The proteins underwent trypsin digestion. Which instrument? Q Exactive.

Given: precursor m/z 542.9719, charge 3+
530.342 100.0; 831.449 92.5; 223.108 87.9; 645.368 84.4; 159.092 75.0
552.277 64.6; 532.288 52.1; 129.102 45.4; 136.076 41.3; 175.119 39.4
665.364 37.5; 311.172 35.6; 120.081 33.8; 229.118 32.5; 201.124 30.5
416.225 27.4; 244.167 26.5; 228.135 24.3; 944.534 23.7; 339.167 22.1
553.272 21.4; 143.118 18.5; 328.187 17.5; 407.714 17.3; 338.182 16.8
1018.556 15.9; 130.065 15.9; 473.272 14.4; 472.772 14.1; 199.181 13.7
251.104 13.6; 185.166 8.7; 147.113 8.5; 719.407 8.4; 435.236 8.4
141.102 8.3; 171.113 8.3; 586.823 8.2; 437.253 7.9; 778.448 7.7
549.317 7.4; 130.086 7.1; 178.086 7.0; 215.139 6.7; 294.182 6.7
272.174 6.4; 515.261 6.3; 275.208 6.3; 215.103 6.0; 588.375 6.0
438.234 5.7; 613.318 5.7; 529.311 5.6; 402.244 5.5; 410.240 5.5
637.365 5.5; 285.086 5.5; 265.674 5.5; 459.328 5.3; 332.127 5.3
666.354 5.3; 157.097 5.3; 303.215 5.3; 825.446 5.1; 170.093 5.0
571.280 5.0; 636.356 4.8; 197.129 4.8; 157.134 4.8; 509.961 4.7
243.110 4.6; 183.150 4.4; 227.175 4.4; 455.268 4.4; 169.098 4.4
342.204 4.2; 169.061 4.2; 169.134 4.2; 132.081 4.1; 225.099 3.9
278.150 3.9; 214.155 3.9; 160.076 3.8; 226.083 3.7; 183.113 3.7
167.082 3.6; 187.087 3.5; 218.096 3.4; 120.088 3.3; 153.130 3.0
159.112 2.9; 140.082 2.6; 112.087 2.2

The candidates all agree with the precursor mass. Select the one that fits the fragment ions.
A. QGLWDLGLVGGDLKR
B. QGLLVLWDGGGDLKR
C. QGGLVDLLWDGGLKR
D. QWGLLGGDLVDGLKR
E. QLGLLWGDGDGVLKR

The answer is C.

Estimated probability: 99%
Assigned peaks:
112.087,Imm-R-17
143.118,internal GL-28
159.092,Imm-W
169.061,b_2-17
171.113,internal GL
175.119,y_1
199.181,internal LL-28
201.124,internal DL-28
215.103,internal VD
225.099,b_3-18
226.083,b_3-17
227.175,internal LL
228.135,internal GGL
229.118,internal DL
243.110,b_3
265.674,y_5^2
303.215,y_2
328.187,internal LVD
338.182,b_4-18
339.167,b_4-17
342.204,internal DLL
407.714,y_7-17^2
416.225,y_7^2
437.253,b_5-18
438.234,b_5-17
455.268,b_5
472.772,y_8^2
473.272,y_8^2 iso1
529.311,y_9^2
530.342,y_5
552.277,b_6-18
553.272,b_6-17
586.823,y_10^2
636.356,y_11^2
645.368,y_6
665.364,b_7-18
666.354,b_7-17
778.448,b_8-18
831.449,y_7
944.534,y_8